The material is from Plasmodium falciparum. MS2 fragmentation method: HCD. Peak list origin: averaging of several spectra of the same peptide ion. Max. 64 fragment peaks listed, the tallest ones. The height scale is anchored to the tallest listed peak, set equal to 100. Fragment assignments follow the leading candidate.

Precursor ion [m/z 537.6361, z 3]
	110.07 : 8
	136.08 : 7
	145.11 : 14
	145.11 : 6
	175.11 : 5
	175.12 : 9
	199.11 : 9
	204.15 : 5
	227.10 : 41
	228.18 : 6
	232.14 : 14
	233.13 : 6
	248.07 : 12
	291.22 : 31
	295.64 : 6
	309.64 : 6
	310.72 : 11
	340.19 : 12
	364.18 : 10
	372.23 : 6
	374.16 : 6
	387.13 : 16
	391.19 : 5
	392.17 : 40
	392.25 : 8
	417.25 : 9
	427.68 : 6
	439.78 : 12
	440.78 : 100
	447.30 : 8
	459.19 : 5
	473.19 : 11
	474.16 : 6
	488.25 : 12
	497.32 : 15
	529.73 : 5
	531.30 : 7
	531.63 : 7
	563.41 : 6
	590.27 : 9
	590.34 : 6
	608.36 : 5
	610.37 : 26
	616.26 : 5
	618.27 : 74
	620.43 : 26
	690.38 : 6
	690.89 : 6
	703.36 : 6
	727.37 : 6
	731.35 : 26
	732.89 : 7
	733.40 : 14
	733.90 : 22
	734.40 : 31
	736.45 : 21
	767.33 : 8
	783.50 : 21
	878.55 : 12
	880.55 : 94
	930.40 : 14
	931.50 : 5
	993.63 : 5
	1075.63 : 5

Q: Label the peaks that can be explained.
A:
  291.22 y1 +K[+144.1021]
  563.41 y2 +K[+144.1021]
  620.43 y3 +G
  310.72 y3++
  783.50 y4 +Y
  392.25 y4++
  880.55 y5 +P
  440.78 y5++
  993.63 y6 +I
  497.32 y6++
  610.37 y8++ +PE
  690.38 y9++ +C[+57.0215]
  232.14 b1 +[+144.1021]-S
  392.17 b2 +C[+57.0215]
  618.27 b4 +PE
  731.35 b5 +I
  374.16 b2-H2O
  204.15 a1
  364.18 a2
  590.27 a4
  703.36 a5
  531.63 precursor-H2O+++
  199.11 int. PE-CO
  227.10 int. PE
  340.19 int. PEI
  387.13 int. C[+57.0215]PE
  590.34 int. PYGK[+144.1021]
  136.08 Y immonium
  145.11 cleaved tag
  690.89 y9++ M+1

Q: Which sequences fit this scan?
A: [+144.1021]-SC[+57.0215]PEIPYGK[+144.1021]K[+144.1021] - 0.99

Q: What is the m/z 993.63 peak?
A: Identity of m/z 993.63: y6 - the last 6 residues (IPYGKK), charge 1+.

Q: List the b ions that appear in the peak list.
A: b1, b2, b4 and b5.